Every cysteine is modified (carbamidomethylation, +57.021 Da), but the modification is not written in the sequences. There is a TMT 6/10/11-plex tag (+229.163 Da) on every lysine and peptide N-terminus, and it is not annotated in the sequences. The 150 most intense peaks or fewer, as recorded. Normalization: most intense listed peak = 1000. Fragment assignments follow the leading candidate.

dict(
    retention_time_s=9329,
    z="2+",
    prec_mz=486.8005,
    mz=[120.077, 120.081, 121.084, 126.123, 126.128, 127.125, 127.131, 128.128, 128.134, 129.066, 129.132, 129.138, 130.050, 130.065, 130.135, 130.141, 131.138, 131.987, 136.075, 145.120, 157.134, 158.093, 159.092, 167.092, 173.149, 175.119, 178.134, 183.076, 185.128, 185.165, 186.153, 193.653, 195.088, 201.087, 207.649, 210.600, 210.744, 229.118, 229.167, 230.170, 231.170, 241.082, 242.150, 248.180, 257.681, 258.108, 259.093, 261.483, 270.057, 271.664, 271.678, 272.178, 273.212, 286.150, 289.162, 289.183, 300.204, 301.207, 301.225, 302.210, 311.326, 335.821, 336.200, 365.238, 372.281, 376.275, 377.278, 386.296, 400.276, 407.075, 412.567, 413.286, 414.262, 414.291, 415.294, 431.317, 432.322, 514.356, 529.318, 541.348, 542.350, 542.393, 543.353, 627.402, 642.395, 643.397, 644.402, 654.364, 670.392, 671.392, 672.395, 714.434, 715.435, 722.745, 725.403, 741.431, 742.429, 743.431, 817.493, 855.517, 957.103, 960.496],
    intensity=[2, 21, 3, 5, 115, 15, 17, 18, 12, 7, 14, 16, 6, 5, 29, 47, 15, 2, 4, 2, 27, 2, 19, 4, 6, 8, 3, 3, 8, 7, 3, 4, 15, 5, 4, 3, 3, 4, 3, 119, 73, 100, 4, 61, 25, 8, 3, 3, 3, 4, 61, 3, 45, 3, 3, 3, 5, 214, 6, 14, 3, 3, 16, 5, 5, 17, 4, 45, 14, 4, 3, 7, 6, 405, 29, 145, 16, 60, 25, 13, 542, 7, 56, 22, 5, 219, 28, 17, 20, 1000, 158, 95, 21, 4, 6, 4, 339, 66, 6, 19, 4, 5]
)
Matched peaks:
231.17,y2 +LV
301.21,b1 +A
414.29,b2 +L
542.35,b3 +Q
671.39,b4 +E
742.43,b5 +A
855.52,b6 +L
654.36,b4-NH3
725.40,b5-NH3
273.21,a1
386.30,a2
514.36,a3
643.40,a4
714.43,a5
157.13,int(AL-CO)
183.08,int(EA-H2O)
185.13,int(AL)
201.09,int(EA)
242.15,int(LQ)
258.11,int(QE)
230.17,whole tag
126.12,tag reporter
126.13,tag reporter
127.13,tag reporter
127.13,tag reporter
128.13,tag reporter
128.13,tag reporter
129.13,tag reporter
129.14,tag reporter
130.14,tag reporter
130.14,tag reporter
131.14,tag reporter
302.21,b1 M+1
415.29,b2 M+1
543.35,b3 M+1
644.40,a4 M+1
672.40,b4 M+1
715.44,a5 M+1
743.43,b5 M+1
Assignment: ALQEALV
P(correct): 99%
Other candidates: none close
Monoisotopic mass: 971.5854 Da
Protein: Thymidine phosphorylase (TYMP, P19971)
Cleavage: one end was not made by the enzyme
Residues whose order the peaks leave open: none

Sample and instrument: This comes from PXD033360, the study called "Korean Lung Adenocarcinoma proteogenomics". This one is from Homo sapiens. Sample details: material: lung tissue; clinical group: never-smoker lung adenocarcinoma without EGFR or ALK alteration; extract: tryptic peptides, high-pH reversed-phase fraction, global proteome; fraction: 11. The digest was prepared with trypsin. Fragmentation by HCD; spectra measured on Q Exactive.